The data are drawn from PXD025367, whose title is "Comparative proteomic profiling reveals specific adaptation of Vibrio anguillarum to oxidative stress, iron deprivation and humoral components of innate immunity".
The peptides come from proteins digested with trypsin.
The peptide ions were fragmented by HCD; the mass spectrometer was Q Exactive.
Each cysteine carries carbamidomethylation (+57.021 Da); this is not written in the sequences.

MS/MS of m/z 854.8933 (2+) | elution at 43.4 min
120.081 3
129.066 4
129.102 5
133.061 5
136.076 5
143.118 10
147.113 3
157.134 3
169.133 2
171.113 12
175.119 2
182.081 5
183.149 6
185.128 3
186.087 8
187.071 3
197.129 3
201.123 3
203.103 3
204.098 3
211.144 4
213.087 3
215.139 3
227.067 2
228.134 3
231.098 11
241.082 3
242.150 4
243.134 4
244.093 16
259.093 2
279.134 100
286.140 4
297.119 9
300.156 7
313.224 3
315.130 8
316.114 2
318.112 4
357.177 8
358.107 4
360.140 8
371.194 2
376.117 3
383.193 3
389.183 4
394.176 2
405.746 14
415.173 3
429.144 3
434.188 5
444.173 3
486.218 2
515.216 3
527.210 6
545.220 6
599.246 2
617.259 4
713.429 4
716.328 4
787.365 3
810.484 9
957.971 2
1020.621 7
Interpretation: GLEMDAVAVTEEGQPY
Conf.: 90%
Calculated monoisotopic mass: 1707.7662 Da
Backbone bonds with an ion: 7 of 15
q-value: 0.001
Observed mass: 1707.772 Da
Termini: one end was not made by the enzyme
Assignments: imm. Y (136.076); a2 (143.118); b2 (171.113); y1 (182.081); internal AVA (242.150); y2 (279.134); internal DAV (286.140); internal EGQ-H2O (297.119); b3 (300.156); internal EGQ (315.130); internal EEG (316.114); internal MDA (318.112); internal DAVA (357.177); internal EMD-H2O (358.107); internal TEE (360.140); internal EMD (376.117); y3-H2O (389.183); internal EEGQ (444.173); b6-H2O (599.246); b6 (617.259); b7 (716.328); b8 (787.365)